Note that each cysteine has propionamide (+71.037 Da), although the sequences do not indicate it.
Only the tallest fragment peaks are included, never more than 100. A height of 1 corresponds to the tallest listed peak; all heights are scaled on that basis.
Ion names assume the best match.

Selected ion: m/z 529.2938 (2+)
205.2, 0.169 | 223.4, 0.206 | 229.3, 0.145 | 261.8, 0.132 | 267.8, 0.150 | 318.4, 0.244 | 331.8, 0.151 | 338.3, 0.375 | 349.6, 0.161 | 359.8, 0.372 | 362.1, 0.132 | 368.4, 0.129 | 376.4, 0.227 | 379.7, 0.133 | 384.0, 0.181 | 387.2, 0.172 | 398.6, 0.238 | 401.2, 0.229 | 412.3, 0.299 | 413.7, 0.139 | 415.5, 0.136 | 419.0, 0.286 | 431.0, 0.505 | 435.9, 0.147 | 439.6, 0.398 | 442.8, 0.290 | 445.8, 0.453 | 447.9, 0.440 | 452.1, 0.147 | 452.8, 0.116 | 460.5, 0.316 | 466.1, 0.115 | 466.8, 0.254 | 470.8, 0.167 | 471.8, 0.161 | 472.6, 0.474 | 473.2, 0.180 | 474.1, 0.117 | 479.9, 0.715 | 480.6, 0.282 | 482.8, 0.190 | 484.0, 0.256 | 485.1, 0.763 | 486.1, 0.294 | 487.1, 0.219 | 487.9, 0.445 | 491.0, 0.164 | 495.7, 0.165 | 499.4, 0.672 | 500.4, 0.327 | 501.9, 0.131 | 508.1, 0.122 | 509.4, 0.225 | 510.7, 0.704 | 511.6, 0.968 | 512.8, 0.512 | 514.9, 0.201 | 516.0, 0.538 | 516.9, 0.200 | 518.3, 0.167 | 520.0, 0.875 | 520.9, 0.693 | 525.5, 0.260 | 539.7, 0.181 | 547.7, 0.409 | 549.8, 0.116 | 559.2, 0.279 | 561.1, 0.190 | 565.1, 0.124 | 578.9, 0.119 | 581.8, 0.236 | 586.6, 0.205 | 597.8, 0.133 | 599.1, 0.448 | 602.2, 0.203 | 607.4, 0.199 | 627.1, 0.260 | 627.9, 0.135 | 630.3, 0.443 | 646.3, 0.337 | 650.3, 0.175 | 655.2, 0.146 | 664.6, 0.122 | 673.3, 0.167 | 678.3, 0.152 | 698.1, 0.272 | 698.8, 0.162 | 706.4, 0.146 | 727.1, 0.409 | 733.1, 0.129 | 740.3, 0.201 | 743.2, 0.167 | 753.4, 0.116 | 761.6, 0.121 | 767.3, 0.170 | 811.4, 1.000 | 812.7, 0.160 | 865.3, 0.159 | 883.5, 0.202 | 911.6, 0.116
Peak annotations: y5 at 499.4, y6 at 627.1, y7 at 698.1, y8 at 811.4, y9++ at 479.9, b4 at 431.0, b5 at 559.2, b6 at 630.3, b7 at 727.1, b9-H2O at 865.3, prec-H2O++ at 520.0
Proposed peptide: VM(ox)LAQAPGVR, almost certain, 99%
Elemental formula: C45H80N14O13S
Calculated mass: 1056.5750 Da
Mass error: -1.8 ppm
Intensity explained: 21%
Backbone bonds with an ion: 7 of 9
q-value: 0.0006

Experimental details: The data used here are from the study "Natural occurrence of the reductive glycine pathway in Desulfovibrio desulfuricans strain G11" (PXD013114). The sample material stems from Desulfovibrio falkowii. Sample conditions: strain: G11 (DSM 7057); material: cells; medium: heterotrophic (acetate/H2/CO2/sulphate); time: late exponential phase. Enzyme used for proteolysis: trypsin. Precursors were fragmented using CID; instrument: LTQ Orbitrap. Fragments were measured at unit resolution, so match them within 0.5 m/z.